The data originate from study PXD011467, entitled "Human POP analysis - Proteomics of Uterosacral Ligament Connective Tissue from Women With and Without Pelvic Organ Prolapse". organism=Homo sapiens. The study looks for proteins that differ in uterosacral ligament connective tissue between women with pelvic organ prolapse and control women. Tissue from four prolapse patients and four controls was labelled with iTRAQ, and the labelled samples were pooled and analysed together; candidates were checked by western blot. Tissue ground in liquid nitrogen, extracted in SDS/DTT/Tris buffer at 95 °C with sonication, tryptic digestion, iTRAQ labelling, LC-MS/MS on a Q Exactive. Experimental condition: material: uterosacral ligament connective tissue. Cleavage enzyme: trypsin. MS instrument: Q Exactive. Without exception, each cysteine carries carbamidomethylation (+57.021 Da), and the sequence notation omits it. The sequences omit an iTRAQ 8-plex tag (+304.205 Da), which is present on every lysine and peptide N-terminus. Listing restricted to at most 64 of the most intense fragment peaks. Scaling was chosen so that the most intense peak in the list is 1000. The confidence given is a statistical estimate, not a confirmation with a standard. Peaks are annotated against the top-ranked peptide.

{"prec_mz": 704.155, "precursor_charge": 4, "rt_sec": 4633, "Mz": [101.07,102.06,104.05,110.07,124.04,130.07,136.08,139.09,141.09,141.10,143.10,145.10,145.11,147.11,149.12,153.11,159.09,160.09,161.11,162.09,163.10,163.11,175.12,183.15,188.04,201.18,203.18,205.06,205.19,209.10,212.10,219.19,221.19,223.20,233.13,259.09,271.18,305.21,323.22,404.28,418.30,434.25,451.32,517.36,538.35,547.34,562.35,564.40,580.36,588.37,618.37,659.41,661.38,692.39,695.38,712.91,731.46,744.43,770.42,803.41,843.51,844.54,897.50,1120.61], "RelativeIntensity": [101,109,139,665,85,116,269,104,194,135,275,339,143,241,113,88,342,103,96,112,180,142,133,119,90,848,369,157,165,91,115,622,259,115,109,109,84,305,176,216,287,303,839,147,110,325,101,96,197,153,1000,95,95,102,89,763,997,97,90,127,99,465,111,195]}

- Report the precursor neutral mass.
  2812.591 Da; that is (m/z − 1.00728) times 4.

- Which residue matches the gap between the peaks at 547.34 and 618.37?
  The observed gap, 71.03, agrees with the residue mass of alanine (A), 71.04.

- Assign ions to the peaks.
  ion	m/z
y1	451.32
y2	580.36
y3	695.38
y7++	712.91
y8++	770.42
b1	434.25
b2	547.34
b3	618.37
b4	731.46
b5	844.54
y2-H2O	562.35
E immonium	102.06
M immonium	104.05
tag ion	305.21

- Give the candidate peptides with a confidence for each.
  ELAILLGM(ox)LDPAEKDEK
Confidence in the match: 0.99

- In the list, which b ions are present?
  b1, b2, b3, b4 and b5.

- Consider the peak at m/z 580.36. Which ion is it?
  m/z 580.36 is labelled y2, which refers to the last 2 residues (EK), charge 1+.

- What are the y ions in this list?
  y1, y2, y3, y7 and y8.

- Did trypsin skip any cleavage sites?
  Yes: after K14 (1 in all).